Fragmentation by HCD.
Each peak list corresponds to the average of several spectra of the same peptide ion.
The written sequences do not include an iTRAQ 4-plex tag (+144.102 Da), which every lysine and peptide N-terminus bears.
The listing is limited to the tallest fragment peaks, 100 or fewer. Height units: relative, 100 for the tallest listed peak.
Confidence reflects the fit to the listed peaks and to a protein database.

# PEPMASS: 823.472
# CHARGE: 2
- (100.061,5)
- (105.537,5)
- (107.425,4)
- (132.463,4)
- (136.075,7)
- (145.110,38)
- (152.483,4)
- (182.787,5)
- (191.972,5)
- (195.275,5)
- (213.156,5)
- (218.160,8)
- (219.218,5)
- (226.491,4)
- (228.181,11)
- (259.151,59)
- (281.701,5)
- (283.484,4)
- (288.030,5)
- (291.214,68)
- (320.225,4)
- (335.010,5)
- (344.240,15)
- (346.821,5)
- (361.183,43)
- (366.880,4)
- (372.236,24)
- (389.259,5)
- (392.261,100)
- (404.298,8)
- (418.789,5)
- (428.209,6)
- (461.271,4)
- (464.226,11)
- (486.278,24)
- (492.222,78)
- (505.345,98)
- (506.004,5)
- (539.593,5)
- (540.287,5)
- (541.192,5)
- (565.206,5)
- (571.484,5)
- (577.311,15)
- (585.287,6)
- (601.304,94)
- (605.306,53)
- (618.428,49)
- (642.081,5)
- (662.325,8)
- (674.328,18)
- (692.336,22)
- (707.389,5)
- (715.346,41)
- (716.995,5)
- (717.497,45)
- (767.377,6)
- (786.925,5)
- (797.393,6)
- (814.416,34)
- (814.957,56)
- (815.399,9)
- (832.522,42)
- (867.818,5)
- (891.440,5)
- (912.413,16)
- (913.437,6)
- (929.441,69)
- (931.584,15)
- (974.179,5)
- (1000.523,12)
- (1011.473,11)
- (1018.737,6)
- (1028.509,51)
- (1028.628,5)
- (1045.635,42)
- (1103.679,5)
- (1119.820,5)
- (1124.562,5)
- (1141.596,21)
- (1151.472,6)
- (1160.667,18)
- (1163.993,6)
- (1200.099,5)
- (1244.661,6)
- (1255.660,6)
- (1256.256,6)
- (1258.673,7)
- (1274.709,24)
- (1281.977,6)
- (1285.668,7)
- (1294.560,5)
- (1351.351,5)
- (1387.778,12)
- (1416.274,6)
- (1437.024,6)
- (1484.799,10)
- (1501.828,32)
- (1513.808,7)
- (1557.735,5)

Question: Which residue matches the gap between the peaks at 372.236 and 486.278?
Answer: Observed difference: 114.042. Matching residue: asparagine (N). Residue mass: 114.043.

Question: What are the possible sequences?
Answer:
#1 NLNDNVDVILTK (near certain)

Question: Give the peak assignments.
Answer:
m/z 145.110: tag ion
m/z 213.156: int VI
m/z 259.151: b1
m/z 291.214: y1
m/z 344.240: a2
m/z 372.236: b2
m/z 392.261: y2
m/z 428.209: int NVDV
m/z 486.278: b3
m/z 505.345: y3
m/z 601.304: b4
m/z 618.428: y4
m/z 715.346: b5
m/z 717.497: y5
m/z 797.393: b6-NH3
m/z 814.416: b6
m/z 814.957: parent-NH3++
m/z 832.522: y6
m/z 912.413: b7-NH3
m/z 929.441: b7
m/z 931.584: y7
m/z 1000.523: a8
m/z 1028.509: b8
m/z 1045.635: y8
m/z 1124.562: b9-NH3
m/z 1141.596: b9
m/z 1160.667: y9
m/z 1274.709: y10
m/z 1387.778: y11